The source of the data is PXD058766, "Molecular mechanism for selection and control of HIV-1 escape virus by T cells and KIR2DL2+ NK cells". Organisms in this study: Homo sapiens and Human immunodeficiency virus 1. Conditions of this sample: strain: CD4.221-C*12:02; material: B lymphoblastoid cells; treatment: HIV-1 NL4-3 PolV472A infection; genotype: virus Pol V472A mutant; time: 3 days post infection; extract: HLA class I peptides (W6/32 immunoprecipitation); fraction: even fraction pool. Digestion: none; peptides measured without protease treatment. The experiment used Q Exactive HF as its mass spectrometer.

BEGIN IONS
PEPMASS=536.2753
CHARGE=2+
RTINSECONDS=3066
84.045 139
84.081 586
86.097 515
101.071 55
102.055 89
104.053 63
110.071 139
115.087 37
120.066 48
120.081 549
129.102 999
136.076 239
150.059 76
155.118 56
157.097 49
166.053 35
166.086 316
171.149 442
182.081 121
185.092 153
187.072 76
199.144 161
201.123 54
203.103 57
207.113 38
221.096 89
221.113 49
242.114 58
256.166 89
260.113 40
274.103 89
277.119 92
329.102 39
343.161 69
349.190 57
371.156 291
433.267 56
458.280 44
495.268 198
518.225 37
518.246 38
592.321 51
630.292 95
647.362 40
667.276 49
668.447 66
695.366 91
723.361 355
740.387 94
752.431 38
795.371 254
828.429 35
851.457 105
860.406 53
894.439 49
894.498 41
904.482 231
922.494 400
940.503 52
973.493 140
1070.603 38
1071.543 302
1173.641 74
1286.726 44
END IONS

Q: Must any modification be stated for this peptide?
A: Yes. Present: cyclisation to pyroglutamate on the N-terminus.

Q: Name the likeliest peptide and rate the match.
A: (-17.03)-QIRNPMKAM - secure, 99%

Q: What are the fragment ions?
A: 84.045: a1, 84.081: K-NH3 immonium, 86.097: L/I immonium, 101.071: Q immonium, 104.053: M immonium, 150.059: y1, 207.113: b2-H2O, 221.096: y2, 349.190: y3, 495.268: b4, 592.321: b5, 695.366: a6, 723.361: b6, 851.457: b7, 894.498: a8, 904.482: b8-H2O, 922.494: b8, 1071.543: parent

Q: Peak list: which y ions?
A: y1, y2 and y3.